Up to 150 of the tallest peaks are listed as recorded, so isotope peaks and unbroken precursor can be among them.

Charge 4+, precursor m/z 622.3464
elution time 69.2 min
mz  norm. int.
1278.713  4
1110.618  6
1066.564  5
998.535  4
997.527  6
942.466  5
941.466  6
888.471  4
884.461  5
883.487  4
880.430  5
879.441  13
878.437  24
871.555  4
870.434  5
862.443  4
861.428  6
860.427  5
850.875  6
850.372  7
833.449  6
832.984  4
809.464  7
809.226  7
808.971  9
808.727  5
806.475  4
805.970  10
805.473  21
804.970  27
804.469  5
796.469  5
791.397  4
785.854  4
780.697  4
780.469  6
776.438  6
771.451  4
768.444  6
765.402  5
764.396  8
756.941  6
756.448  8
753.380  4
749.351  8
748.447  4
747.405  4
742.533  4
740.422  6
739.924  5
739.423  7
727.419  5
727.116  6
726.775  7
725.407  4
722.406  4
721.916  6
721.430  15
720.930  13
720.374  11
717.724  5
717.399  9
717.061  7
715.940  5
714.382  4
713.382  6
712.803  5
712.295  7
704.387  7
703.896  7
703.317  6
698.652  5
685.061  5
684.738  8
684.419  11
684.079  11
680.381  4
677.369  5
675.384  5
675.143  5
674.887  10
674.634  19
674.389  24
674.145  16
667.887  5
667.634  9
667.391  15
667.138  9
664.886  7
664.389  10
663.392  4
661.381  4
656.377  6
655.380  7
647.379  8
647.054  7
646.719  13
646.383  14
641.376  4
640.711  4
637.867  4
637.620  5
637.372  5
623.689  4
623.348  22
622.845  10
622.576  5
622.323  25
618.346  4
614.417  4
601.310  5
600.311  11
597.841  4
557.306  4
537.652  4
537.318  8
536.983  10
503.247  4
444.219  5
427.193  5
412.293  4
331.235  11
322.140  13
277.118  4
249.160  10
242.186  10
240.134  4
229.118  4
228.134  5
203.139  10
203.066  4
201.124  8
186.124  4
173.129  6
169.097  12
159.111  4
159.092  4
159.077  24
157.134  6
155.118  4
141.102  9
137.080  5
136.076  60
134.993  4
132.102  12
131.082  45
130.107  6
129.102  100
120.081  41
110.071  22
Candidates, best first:
#1 SAYIKNSNPALNDNLEKGLLKAL 99%
Mods: none; Chemical formula: C110H184N30O35; Precursor error: +1.0 ppm; Matched intensity: 30%; Bond coverage: 12 of 22; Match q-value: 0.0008; Species: Homo sapiens; Precursor neutral mass: 2485.356 Da
Assigned peaks: a2 131.082; y1 132.102; Imm-Y 136.076; Imm-Y isotope 137.080; b2 159.077; y2 203.139; b3 322.140; y3 331.235; int. KGLL 412.293; int. KNSN 444.219; y15+++ 536.983; y15+++ isotope 537.318; y15+++ 2nd isotope 537.652; y12-H2O++ 655.380; y12++ 664.389; y12++ isotope 664.886; b6 677.369; y13++ 720.930; y13++ isotope 721.430; y14++ 756.448; b7 764.396; b7 isotope 765.402; y15++ 804.970; y15++ isotope 805.473; y15++ 2nd isotope 805.970; y15++ 3rd isotope 806.475; b8-H2O 860.427; y8 871.555; b8 878.437; b8 isotope 879.441

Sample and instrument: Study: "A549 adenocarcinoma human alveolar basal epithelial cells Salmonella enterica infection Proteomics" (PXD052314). Organisms in this study: Escherichia coli and Homo sapiens. Recorded for this sample: strain: A549; material: cells. No enzymatic digestion preceded the measurement of these peptides. Mass spectrometer: Orbitrap Exploris 480. Fragmentation method: HCD.